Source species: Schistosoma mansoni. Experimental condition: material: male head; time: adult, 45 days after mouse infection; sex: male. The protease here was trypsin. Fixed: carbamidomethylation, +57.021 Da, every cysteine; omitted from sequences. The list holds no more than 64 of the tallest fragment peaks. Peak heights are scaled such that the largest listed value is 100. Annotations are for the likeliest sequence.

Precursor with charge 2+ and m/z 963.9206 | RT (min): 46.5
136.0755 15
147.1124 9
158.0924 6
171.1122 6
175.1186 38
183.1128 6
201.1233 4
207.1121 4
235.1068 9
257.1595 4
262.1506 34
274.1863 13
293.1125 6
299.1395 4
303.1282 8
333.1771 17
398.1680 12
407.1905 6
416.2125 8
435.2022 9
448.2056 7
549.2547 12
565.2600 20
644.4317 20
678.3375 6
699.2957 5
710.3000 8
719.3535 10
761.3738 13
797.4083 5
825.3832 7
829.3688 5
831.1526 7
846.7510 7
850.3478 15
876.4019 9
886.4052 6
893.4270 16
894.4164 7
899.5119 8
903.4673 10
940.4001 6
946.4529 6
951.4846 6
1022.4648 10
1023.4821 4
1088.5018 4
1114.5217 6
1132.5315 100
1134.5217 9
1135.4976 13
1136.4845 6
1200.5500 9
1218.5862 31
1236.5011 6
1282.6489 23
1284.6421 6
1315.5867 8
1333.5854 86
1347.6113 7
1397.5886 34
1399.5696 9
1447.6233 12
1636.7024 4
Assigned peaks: y1 +R at 175.12, y2 +S at 262.15, y5 +STD at 565.26, y6 +I at 678.34, y7 +M(+15.99) at 825.38, y8 +D at 940.40, y13 at 1397.59, y13++ at 699.30, b2 +IS at 201.12, b5 +SGA at 416.21, y1-NH3 at 158.09, y7-CH4SO at 761.37, y8-CH4SO at 876.40, y13-CH4SO at 1333.59, y14-CH4SO at 1447.62, b2-H2O at 183.11, int(SSGA) at 303.13
Candidates, best first:
1) ISSGANPTGSDDM(+15.99)ISTDSR: firm, 99%
Mods: oxidation on M13
Molecular formula: C74H123N23O35S
Error: -0.3 ppm
Intensity explained: 37%
Bond coverage: 9 of 18
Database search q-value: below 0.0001
Measured neutral mass: 1925.827 Da
Stretches of unproven order: I1-S2, S3-A5, P7-D11, S15-D17
Probably mixed in: KYDSSEPVESSGLTDGEK [z=2] - y1 at 147.11, y3 at 333.18, b3 at 407.19, y4 at 448.21, y5 at 549.25, b6 at 710.30, y7 at 719.35, y10 at 1022.46, y12 at 1218.59